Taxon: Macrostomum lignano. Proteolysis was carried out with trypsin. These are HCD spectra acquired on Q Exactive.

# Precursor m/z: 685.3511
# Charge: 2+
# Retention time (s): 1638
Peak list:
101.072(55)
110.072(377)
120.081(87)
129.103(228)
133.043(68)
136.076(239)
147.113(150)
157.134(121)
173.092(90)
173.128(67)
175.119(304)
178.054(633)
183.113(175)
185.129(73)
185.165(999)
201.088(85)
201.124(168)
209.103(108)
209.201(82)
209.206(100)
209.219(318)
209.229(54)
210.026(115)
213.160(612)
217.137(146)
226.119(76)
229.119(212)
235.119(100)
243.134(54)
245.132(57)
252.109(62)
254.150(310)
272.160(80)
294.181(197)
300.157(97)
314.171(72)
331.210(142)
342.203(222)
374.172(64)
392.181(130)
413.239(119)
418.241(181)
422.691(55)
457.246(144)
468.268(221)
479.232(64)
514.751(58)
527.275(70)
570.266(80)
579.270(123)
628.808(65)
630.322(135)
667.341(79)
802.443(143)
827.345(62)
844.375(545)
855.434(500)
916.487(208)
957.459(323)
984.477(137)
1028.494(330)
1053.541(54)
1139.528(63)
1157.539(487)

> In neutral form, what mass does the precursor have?
M = (m/z − 1.00728) × 2 = 1368.688 Da.

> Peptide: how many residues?
It has 12 residues.

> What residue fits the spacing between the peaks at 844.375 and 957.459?
Taking the difference yields 113.084, in agreement with leucine or isoleucine (L/I), residue mass 113.084.

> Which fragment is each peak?
175.119: y1 +R | 331.210: y3 +GV | 468.268: y4 +H | 844.375: y7 +C(+57.02)SE | 422.691: y7(2+) | 957.459: y8 +L | 479.232: y8(2+) | 1028.494: y9 +A | 514.751: y9(2+) | 1157.539: y10 +E | 579.270: y10(2+) | 628.808: y11(2+) +V | 213.160: b2 +LV | 342.203: b3 +E | 413.239: b4 +A | 827.345: y7-NH3 | 1139.528: y10-H2O | 570.266: y10-H2O(2+) | 185.165: a2 | 157.134: int(AL-CO) | 173.092: int(EA-CO) | 185.129: int(AL) | 201.088: int(EA) | 201.124: int(VE-CO) | 229.119: int(VE) | 300.157: int(VEA) | 314.171: int(EAL) | 110.072: imm H | 133.043: imm C(cam)

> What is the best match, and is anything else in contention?
1. LVEALC(+57.02)SEHGVR [confident, 99%]

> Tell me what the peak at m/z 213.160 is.
The peak at m/z 213.160 is assigned to b2, which represents the first 2 residues (LV), charge 1+.